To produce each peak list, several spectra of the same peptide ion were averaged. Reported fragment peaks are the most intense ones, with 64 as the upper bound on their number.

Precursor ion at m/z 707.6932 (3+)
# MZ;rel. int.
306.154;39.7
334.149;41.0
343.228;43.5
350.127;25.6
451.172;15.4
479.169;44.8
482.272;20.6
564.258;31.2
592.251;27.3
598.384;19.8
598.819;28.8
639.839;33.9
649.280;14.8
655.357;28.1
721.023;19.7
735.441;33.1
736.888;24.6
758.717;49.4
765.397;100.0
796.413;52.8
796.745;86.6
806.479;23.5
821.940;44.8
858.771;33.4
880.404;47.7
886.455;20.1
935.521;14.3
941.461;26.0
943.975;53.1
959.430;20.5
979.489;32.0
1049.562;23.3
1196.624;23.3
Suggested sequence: YADELGYIFNEAHGVVPVK
Certainty: 99%
Bond coverage: 14 of 18 | Order not shown by the fragments: G14-V16, P17-K19
Fragment ions:
* 765.397 = y14++
* 943.975 = y17++
* 479.169 = b4
* 821.940 = y15++
* 343.228 = y3
* 735.441 = y7
* 979.489 = y18++
* 564.258 = a5
* 598.819 = y11++
* 655.357 = y12++
* 592.251 = b5
* 350.127 = b3
* 736.888 = y13++
* 806.479 = y8
* 1049.562 = y10
* 1196.624 = y11
* 886.455 = y16++
* 598.384 = y6
* 451.172 = a4
* 649.280 = b6
* 935.521 = y9

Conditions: Sample: Zea mays. The spectra were recorded with CID fragmentation.